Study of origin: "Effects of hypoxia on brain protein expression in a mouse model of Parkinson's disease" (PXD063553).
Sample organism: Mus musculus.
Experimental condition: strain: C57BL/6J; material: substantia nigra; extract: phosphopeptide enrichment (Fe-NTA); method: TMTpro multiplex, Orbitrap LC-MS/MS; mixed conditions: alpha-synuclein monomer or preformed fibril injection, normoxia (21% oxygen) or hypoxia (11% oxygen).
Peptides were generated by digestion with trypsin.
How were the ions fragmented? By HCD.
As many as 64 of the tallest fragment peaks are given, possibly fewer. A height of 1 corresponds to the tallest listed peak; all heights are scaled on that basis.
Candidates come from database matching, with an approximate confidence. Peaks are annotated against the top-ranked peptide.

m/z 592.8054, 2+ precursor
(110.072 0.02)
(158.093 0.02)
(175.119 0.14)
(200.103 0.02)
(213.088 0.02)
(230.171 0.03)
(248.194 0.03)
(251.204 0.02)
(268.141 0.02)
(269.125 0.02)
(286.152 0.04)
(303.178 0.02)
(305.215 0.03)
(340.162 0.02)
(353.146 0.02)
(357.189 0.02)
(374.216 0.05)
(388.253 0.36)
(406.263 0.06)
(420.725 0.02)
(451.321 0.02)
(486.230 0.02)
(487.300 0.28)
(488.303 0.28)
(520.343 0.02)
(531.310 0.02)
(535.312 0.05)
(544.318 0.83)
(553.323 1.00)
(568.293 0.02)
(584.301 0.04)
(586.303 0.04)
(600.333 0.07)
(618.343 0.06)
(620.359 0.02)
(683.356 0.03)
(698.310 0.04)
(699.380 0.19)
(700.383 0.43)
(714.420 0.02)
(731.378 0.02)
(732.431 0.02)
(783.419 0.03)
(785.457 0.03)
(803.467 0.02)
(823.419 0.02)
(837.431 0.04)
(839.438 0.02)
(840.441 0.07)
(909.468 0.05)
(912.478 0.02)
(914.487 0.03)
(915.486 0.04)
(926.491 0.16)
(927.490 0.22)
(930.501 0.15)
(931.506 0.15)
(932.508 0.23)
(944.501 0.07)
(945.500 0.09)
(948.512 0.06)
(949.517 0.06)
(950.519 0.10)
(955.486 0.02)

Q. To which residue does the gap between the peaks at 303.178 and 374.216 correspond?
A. Subtraction gives 71.038, which matches the residue mass of alanine (A) (71.037).

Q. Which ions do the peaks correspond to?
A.
mz,ion
175.119,y1
303.178,y2
374.216,y3
487.300,y4
699.380,y6
486.230,b1
698.310,b3
158.093,y1-NH3
286.152,y2-NH3
357.189,y3-NH3
600.333,b3-H3PO4
305.215,cleaved tag

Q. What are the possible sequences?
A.
#1 [TMTpro]-T[Phospho]PDIAQR, 99%

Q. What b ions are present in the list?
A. b1 and b3.

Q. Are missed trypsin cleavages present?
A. It has none.

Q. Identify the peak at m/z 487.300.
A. Ion: y4. m/z: 487.300. Corresponds to the last 4 residues (IAQR), charge 1+.